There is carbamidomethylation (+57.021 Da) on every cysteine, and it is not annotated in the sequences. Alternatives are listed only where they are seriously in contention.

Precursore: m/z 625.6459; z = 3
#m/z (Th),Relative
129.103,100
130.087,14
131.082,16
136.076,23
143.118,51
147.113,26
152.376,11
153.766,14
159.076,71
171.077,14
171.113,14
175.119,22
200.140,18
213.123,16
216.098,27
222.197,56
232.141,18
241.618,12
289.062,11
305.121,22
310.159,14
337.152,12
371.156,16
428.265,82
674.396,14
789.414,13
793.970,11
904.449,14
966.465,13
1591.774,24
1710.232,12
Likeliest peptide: TGVEGGDGVAKDDFVPVGR (highly likely)
PTMs: none; Chemical formula: C80H127N23O29; Precursor mass error: -0.6 ppm; Share of listed intensity explained: 32%; Bond coverage: 7 of 18; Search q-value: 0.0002; From protein: Reverse transcriptase domain-containing protein (SMACR_06591, A0A8S8ZYK5); Taxon: Sordaria macrospora
Explained peaks: a2 at 131.082, b2 at 159.076, y1 at 175.119, y2 at 232.141, y4 at 428.265, y6 at 674.396, y7 at 789.414, y8 at 904.449

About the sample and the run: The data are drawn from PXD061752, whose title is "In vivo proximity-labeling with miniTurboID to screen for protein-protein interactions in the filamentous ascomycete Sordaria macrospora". Sample origin: Sordaria macrospora. Experimental condition: material: mycelium, biotin affinity-enriched proteins; medium: Biomalt maize medium. Enzyme used for proteolysis: trypsin. Instrument for these spectra: Q Exactive HF. The software merged each recognised isotope cluster into one peak at charge 1.